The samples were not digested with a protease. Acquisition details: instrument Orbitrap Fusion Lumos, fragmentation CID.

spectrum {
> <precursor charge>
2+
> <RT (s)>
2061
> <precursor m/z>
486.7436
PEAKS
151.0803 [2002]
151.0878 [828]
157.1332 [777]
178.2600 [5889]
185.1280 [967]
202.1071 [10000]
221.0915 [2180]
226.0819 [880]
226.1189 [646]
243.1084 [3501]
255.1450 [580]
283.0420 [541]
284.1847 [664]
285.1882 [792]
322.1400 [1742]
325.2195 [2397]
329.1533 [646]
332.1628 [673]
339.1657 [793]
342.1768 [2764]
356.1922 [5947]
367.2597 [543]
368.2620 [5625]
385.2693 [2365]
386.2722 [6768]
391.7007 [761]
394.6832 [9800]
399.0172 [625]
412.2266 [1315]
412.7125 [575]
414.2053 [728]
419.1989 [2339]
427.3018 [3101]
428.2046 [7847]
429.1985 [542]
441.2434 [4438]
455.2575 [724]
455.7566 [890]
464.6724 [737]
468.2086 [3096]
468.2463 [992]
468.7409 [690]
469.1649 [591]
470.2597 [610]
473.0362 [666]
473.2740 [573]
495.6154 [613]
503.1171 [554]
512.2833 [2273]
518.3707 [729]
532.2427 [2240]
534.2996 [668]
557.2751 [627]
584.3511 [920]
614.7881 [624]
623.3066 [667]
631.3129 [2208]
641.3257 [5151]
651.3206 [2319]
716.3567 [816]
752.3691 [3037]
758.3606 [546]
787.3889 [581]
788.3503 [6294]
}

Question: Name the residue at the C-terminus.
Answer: V (valine).

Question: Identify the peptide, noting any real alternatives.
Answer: ALM(ox)EAVSHV (confidence 99%)

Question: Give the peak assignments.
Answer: y_2 = 255.15, y_3 = 342.18, y_4 = 441.24, y_5 = 512.28, y_6 = 641.33, y_7(2+) = 394.68, b_2 = 185.13, b_3 = 332.16, b_5 = 532.24, b_6 = 631.31, b_8(2+) = 428.20, b_5-CH4SO = 468.25, b_8-H2O(2+) = 419.20, a_2 = 157.13

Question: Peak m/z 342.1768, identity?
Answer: Peak at m/z 342.1768, assigned y_3: the last 3 residues (SHV), charge 1+.